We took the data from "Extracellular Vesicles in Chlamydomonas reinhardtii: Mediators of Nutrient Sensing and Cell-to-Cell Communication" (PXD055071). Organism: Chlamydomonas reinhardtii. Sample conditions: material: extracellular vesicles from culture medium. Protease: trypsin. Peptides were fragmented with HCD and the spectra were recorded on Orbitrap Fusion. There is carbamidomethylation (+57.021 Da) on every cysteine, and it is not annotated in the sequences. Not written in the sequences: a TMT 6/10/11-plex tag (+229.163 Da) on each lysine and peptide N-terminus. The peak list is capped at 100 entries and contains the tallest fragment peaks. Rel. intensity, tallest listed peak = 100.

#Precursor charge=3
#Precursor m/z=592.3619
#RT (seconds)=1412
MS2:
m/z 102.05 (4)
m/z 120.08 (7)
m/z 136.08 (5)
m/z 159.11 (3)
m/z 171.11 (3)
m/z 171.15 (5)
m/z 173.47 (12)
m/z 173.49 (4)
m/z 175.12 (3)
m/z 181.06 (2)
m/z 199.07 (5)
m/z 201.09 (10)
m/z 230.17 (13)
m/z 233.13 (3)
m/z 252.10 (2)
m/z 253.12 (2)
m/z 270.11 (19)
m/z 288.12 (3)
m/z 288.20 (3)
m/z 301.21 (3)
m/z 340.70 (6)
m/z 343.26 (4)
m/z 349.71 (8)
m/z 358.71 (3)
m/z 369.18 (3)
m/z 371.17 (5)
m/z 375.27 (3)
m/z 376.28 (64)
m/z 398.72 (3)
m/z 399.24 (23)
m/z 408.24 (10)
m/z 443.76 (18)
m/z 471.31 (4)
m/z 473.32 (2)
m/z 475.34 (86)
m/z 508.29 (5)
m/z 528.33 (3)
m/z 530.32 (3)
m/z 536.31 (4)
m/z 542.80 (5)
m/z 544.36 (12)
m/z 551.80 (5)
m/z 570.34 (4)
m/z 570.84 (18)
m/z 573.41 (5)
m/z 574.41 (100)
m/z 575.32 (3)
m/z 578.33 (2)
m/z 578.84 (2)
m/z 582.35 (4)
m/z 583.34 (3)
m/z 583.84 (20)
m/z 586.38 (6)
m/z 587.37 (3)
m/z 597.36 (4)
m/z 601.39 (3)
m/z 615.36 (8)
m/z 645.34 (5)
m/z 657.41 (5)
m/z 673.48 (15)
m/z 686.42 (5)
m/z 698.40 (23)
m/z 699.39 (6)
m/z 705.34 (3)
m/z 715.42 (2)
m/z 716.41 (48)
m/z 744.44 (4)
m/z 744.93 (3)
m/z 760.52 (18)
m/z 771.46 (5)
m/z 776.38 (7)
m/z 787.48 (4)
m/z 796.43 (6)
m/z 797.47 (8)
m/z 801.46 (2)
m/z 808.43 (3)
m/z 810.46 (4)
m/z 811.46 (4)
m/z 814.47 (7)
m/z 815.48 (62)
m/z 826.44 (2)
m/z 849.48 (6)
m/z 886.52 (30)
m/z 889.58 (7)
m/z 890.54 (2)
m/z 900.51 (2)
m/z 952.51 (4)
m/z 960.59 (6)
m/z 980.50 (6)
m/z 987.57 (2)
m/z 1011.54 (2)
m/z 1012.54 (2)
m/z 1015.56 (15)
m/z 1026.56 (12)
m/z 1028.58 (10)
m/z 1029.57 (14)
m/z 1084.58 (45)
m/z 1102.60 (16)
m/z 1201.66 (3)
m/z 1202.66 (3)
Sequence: IQGSTVAESVVVK (confidence 0.99)
Modified residues: only the fixed ones
Precursor error: +1.8 ppm
Bond coverage: 12 of 12
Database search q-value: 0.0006
From protein: CCT-theta (CHLRE_03g168450v5, A8IF08)
Stretches of unproven order: none
Peak annotations:
y1	376.28
y2	475.34
y3	574.41
y4	673.48
y5	760.52
y7	960.59
b1	343.26
b2	471.31
b3	528.33
b4	615.36
b5	716.41
b6	815.48
b7	886.52
b8	1015.56
b9	1102.60
b10	1201.66
b4-H2O	597.36
b5-H2O	698.40
b5-NH3	699.39
b6-H2O	797.47
b9-H2O	1084.58
a4	587.37
a6	787.48
a8	987.57
int(VA)	171.11
int(AE)	201.09
int(AES-H2O)	270.11
int(AES)	288.12
imm E	102.05
tag ion	230.17
b10 M+1	1202.66